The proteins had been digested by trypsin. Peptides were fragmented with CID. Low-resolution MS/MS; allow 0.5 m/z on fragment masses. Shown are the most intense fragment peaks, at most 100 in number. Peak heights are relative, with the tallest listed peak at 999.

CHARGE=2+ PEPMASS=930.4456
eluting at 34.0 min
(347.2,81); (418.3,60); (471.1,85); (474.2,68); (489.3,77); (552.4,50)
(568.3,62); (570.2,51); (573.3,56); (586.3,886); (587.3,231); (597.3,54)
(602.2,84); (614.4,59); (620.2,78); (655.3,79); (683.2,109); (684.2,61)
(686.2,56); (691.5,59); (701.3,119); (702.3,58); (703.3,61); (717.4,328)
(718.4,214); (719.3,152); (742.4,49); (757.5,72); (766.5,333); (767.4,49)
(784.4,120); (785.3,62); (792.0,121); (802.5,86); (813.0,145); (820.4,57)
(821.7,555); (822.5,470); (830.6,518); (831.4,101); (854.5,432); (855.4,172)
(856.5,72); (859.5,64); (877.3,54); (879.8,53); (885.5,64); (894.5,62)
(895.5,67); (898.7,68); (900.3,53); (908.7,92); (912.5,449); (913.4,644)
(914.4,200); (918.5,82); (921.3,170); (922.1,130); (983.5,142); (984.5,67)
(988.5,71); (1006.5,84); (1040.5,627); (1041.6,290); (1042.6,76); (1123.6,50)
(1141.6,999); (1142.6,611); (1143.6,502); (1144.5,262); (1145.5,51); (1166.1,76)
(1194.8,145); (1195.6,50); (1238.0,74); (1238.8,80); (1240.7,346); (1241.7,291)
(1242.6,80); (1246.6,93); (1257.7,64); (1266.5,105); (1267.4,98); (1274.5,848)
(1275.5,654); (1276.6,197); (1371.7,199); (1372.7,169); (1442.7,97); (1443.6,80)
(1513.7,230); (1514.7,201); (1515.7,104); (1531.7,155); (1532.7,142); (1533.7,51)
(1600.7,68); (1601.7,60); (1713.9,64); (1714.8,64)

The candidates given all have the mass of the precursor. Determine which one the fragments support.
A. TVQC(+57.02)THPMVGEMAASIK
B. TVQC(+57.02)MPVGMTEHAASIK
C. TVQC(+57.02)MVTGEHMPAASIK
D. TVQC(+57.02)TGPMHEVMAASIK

Option: C; peptide: TVQC(+57.02)MVTGEHMPAASIK. The b and y ion matches total 16 for A, 19 for B, 28 for C and 18 for D.

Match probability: 99%
Labelled peaks: [(1141.6, "y11"), (586.3, "y6"), (1274.5, "b11"), (1275.5, "b11 M+1"), (1040.5, "y10"), (1142.6, "y11 M+1"), (830.6, "y15²⁺"), (854.5, "y8"), (1240.7, "y12"), (766.5, "y14²⁺"), (717.4, "y7"), (1241.7, "y12 M+1"), (1041.6, "y10 M+1"), (587.3, "y6 M+1"), (1513.7, "b14 or y14-H2O"), (1371.7, "y13"), (855.4, "y8 M+1"), (921.3, "parent-H2O²⁺"), (1372.7, "y13 M+1"), (1531.7, "y14"), (1532.7, "y14 M+1"), (983.5, "y9"), (701.3, "b6-H2O"), (1442.7, "b13"), (802.5, "b7-H2O"), (471.1, "b4-H2O"), (602.2, "b5-H2O"), (1006.5, "b9"), (347.2, "y3"), (1443.6, "b13 M+1"), (620.2, "b5"), (988.5, "b9-H2O"), (1600.7, "b15"), (984.5, "y9 M+1"), (859.5, "b8-H2O"), (1713.9, "b16"), (1714.8, "b16 M+1"), (568.3, "y6-H2O"), (1601.7, "b15 M+1"), (418.3, "y4"), (820.4, "b7"), (877.3, "b8"), (1123.6, "y11-H2O")]